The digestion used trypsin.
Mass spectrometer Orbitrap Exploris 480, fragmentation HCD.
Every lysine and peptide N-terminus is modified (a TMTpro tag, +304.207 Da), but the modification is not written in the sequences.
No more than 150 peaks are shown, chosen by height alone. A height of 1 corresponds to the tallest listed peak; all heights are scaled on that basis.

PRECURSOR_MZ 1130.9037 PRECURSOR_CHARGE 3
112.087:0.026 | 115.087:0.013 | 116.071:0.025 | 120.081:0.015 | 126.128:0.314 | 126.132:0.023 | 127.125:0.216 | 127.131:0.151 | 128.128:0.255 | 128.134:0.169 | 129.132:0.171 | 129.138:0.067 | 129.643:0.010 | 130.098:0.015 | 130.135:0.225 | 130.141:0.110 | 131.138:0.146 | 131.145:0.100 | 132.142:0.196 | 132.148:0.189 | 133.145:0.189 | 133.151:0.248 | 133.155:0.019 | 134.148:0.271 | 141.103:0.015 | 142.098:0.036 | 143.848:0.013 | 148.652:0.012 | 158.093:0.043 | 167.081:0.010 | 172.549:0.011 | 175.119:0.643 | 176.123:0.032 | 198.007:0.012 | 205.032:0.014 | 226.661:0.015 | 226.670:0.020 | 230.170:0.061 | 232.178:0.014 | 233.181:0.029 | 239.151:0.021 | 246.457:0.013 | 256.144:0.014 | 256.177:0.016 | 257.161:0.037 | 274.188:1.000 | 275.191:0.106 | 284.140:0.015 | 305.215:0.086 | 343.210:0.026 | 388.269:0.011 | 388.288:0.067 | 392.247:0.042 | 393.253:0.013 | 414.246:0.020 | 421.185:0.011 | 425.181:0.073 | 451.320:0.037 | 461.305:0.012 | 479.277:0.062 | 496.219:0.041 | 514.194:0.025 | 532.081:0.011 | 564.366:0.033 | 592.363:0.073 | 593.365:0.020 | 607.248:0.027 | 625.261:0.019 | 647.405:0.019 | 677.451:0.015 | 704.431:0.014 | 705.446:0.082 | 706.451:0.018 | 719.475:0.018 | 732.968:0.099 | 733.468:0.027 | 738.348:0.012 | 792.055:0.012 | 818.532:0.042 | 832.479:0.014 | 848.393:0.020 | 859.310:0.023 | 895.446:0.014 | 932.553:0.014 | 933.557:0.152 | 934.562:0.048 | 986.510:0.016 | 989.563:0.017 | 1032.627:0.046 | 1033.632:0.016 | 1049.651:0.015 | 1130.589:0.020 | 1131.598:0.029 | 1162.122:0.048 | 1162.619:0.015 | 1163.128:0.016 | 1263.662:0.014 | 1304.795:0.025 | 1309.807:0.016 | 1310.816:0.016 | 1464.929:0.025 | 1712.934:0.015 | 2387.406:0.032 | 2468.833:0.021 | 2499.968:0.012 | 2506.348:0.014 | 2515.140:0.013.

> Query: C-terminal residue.
Arginine, R.

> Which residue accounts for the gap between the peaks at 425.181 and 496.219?
Gap 71.038: alanine (A), residue mass 71.037.

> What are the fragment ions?
274.188  y2
175.119  y1
126.128  reporter
134.148  reporter
128.128  reporter
133.151  reporter
130.135  reporter
127.125  reporter
132.142  reporter
132.148  reporter
133.145  reporter
129.132  reporter
128.134  reporter
933.557  b6
127.131  reporter
131.138  reporter
130.141  reporter
275.191  y2 13C
131.145  reporter
732.968  b8++
305.215  cleaved tag
705.446  b4
425.181  y3
592.363  b3
129.138  reporter
479.277  b2
934.562  b6 13C
1162.122  b15++
1032.627  b7
158.093  y1-NH3
392.247  b1
818.532  b5
496.219  y4
257.161  y2-NH3
564.366  a3
176.123  y1 13C
607.248  y5-H2O
733.468  b8++ 13C
112.087  immonium R-NH3
514.194  internal PWDD
1464.929  b8
126.132  reporter
593.365  b3 13C
848.393  y7-H2O
647.405  internal DVK
625.261  y5
133.155  reporter
706.451  b4 13C
989.563  b12++
256.177  y2-H2O
1033.632  b7 13C
1163.128  b15++ 13C2
284.140  internal PW
1162.619  b15++ 13C
677.451  a4
256.144  internal PW-CO
393.253  b1 13C
738.348  y6

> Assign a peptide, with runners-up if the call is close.
SSILLDVKPWDDETDMAQLEAC(+47.98)VR [very likely]

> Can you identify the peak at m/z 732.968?
m/z 732.968 is identified as b8++, representing the first 8 residues (SSILLDVK), charge 2+.

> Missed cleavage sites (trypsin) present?
None present.

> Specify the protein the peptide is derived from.
Elongation factor 1-delta (EEF1D, P29692), residues 196 to 219.

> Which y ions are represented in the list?
y1, y2, y3, y4, y5 and y6.